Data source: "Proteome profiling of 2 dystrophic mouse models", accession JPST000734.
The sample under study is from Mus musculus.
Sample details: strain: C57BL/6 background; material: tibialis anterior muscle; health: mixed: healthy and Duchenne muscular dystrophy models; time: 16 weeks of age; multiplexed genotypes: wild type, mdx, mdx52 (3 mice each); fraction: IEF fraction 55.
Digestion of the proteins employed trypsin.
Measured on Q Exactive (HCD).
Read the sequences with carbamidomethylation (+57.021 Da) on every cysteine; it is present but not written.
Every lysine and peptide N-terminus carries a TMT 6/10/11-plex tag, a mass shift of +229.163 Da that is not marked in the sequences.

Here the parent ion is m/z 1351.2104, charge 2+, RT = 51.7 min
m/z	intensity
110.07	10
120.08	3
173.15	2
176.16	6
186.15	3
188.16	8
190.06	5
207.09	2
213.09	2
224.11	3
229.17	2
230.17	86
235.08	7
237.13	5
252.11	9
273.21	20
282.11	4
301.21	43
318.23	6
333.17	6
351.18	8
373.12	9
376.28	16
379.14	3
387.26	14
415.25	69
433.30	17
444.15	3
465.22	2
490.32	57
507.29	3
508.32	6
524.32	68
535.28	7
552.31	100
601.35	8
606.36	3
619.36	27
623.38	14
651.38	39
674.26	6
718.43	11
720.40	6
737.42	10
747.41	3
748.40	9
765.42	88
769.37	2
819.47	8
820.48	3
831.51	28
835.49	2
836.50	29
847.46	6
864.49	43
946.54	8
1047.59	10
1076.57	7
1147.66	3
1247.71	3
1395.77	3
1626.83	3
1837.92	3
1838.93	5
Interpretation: ANHVNVPDCAFTVTDLVEGGK - secure
Chemical formula: C112[13C]8H191N29[15N]2O37S; Monoisotopic mass: 2700.3947 Da; Precursor mass error: +4.3 ppm; Explained intensity: 90%; Backbone bonds with an ion: 16 of 20; Taxon: Mus musculus
Assignments: y1 376.28, y2 433.30, y3 490.32, y4 619.36, y5 718.43, y6 831.51, y7 946.54, y8 1047.59, y10 1247.71, y15 1837.92, b1 301.21, b2 415.25, b3 552.31, b4 651.38, b5 765.42, b6 864.49, b8 1076.57, y4-H2O 601.35, b3-NH3 535.28, b5-H2O 747.41, b5-NH3 748.40, b6-NH3 847.46, b12-H2O^2 769.37, a1 273.21, a2 387.26, a3 524.32, a4 623.38, a5 737.42, a6 836.50, int. PD 213.09, int. NH-CO 224.11, int. HV 237.13, int. NH 252.11, int. NHV 351.18, int. PDC 373.12, int. CAF 379.14, int. PDCA 444.15, int. NHVN 465.22, imm. H 110.07, imm. F 120.08, intact tag 230.17, y15 13C 1838.93